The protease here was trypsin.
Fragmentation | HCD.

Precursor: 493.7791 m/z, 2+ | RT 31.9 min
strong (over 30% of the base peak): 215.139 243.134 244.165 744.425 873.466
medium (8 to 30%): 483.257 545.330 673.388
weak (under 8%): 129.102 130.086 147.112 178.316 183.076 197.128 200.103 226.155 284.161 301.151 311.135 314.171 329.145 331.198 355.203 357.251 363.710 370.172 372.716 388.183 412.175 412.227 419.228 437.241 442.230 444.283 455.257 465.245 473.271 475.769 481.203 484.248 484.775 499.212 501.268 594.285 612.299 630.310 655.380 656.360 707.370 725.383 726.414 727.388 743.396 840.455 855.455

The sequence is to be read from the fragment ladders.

Precursor m/z = 493.7791, charge = 2+, neutral mass = 985.544 Da.

y ions in order from the C-terminus, measured from water plus a proton (19.018):
y1 147.112: +128.094 = K
y2 244.165: +97.053 = P
y3 357.251: +113.086 = L/I
y4 444.283: +87.032 = S
y5 545.330: +101.047 = T
y6 673.388: +128.058 = Q
y7 744.425: +71.037 = A
y8 873.466: +129.041 = E
Remaining mass between the last y ion and MH+: 113.08 = L/I

For the b series, read from the N-terminus and start from a proton (1.007):
b2 243.134: +242.127 = tentatively E + L/I, or K + N, order unknown
b3 314.171: +71.037 = A
b4 442.230: +128.059 = Q
b6 630.310: +188.080 = tentatively G + M, or S + T, order unknown
b7 743.396: +113.086 = L/I
(MH+ - H2O) less the final b ion: 225.14 = tentatively K + P, order unknown

Match = LEAQTSIPK, mass (calc.) = 985.544 Da. The masses do not tell L from I, so that choice is not read from the ladders.

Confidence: 99%
Ions assigned: 129.102 = y1-H2O, 130.086 = y1-NH3, 147.112 = y1, 200.103 = int. AQ, 215.139 = a2, 226.155 = y2-H2O, 243.134 = b2, 244.165 = y2, 301.151 = int. AQT, 311.135 = int. EAQ-H2O, 314.171 = b3, 329.145 = int. EAQ, 357.251 = y3, 363.710 = y7-H2O^2+, 372.716 = y7^2+, 388.183 = int. AQTS, 437.241 = y8^2+, 442.230 = b4, 444.283 = y4, 484.775 = p-H2O^2+, 545.330 = y5, 612.299 = b6-H2O, 630.310 = b6, 655.380 = y6-H2O, 656.360 = y6-NH3, 673.388 = y6, 725.383 = b7-H2O, 726.414 = y7-H2O, 743.396 = b7, 744.425 = y7, 855.455 = y8-H2O, 873.466 = y8